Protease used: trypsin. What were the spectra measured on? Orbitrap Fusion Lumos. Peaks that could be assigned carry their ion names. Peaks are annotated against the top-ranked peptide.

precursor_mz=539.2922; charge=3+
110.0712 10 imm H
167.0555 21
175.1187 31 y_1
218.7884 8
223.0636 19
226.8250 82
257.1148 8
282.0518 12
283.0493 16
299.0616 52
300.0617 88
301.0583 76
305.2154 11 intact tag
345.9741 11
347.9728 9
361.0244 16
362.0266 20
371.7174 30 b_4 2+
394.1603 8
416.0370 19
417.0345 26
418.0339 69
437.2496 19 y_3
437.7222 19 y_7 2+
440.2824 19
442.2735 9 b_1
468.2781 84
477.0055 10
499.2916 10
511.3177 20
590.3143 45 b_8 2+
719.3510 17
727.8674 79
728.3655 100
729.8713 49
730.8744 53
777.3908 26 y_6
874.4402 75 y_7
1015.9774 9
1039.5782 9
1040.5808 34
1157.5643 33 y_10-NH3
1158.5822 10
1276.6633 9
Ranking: {"(+304.21)-HSGRPPNEVYR": "secure, 99%"}
Modified residues: a TMTpro tag on the N-terminus
Elemental formula: C64[13C]7H111N21[15N]2O20
Calculated mass: 1614.8551 Da
Bond coverage: 5 of 10
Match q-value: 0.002
Measured neutral mass: 1614.855 Da
Order not shown by the fragments: S2-R4, P6-E8, V9-Y10